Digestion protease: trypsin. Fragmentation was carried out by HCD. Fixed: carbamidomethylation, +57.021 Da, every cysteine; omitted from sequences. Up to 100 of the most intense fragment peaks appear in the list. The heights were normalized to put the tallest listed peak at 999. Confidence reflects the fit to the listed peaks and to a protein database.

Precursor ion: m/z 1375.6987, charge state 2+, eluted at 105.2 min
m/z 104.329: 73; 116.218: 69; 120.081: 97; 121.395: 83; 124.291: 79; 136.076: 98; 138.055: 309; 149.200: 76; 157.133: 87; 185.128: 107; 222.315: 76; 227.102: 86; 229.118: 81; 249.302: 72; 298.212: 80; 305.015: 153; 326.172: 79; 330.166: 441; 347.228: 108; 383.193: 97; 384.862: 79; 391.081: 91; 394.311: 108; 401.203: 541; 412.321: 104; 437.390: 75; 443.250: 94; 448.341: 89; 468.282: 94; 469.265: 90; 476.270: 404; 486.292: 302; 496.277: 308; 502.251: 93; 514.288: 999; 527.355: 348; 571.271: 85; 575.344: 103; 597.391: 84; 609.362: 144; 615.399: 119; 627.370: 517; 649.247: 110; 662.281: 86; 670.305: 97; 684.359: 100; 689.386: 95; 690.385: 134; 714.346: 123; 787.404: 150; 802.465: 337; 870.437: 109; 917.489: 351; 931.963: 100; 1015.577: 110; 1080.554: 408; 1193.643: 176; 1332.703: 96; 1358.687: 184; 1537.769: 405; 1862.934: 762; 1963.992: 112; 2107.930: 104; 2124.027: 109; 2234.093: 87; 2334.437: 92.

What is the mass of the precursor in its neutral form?
That works out to 2749.383 Da: (m/z − 1.00728) × 2.

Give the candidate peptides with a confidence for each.
ALTDLLCTPEVSQELYDLNVELSK (prob. 99%)

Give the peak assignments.
  347.228 y3
  476.270 y4
  575.344 y5
  689.386 y6
  802.465 y7
  917.489 y8
  1080.554 y9
  1193.643 y10
  1537.769 y13
  1862.934 y16
  931.963 y16(2+)
  1963.992 y17
  2124.027 y18
  185.128 b2
  401.203 b4
  514.288 b5
  627.370 b6
  787.404 b7
  383.193 b4-H2O
  496.277 b5-H2O
  609.362 b6-H2O
  870.437 b8-H2O
  157.133 a2
  486.292 a5
  227.102 internal-PE
  229.118 internal-DL
  326.172 internal-PEV
  330.166 internal-LTD
  443.250 internal-LTDL
  670.305 internal-PEVSQE
  136.076 immonium Y

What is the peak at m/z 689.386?
The peak at m/z 689.386 belongs to y6, i.e. the last 6 residues (NVELSK), charge 1+.